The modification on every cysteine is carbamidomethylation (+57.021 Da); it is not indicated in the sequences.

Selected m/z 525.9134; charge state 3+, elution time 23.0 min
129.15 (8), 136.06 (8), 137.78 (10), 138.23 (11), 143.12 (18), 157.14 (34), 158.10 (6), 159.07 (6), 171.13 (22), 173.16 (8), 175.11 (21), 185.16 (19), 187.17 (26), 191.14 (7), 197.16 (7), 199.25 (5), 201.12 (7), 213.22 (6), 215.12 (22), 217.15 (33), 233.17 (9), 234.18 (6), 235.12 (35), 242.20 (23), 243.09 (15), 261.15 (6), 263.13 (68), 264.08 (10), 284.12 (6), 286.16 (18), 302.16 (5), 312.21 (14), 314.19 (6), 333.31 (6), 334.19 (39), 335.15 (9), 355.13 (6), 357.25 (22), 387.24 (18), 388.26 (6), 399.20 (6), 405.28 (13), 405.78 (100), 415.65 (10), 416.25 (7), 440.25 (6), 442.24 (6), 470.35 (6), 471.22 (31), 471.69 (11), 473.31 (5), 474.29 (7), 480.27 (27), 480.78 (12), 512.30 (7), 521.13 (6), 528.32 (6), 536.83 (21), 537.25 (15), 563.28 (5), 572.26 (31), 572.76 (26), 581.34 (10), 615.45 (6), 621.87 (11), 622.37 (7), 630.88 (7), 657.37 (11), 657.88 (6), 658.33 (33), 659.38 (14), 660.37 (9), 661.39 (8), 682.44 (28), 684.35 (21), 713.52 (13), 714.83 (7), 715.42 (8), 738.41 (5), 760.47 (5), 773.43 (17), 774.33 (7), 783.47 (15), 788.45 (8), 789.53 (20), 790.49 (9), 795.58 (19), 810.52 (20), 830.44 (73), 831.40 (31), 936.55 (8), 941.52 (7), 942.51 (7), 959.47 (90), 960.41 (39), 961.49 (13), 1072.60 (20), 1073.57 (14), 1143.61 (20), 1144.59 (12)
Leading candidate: FDAVAIEGDMSQHR (very strong, 99%)
Mods: none
Chemical formula: C66H102N20O23S
Precursor error: +2.3 ppm
Intensity explained: 47%
Precursor neutral mass: 1574.718 Da
Residues whose order the peaks leave open: M10-S11
Annotated peaks:
ion	m/z
y1-H2O	157.14
y1	175.11
b4 2+	217.15
a2	235.12
b2	263.13
y2	312.21
b3	334.19
y6 2+	387.24
a4	405.28
y7 2+	415.65
y3	440.25
y8 2+	480.27
y9 2+	536.83
y10 2+	572.26
y11 2+	621.87
y12 2+	657.37
y5	658.33
y5 M+1	659.38
y13 2+	714.83
y6	773.43
y6 M+1	774.33
y7	830.44
y7 M+1	831.40
y8	959.47
y8 M+1	960.41
y9	1072.60
y9 M+1	1073.57
y10	1143.61
y10 M+1	1144.59

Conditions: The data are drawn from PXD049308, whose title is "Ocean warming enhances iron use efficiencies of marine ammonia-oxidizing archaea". The sample derives from Nitrosopumilus maritimus SCM1. The sample: strain: SCM1; material: whole cells; medium: trace metal clean medium with 1 mM ammonia. Digestion: trypsin. The instrument in this experiment was Orbitrap Fusion. MS2 resolution: low (0.5 m/z tolerance).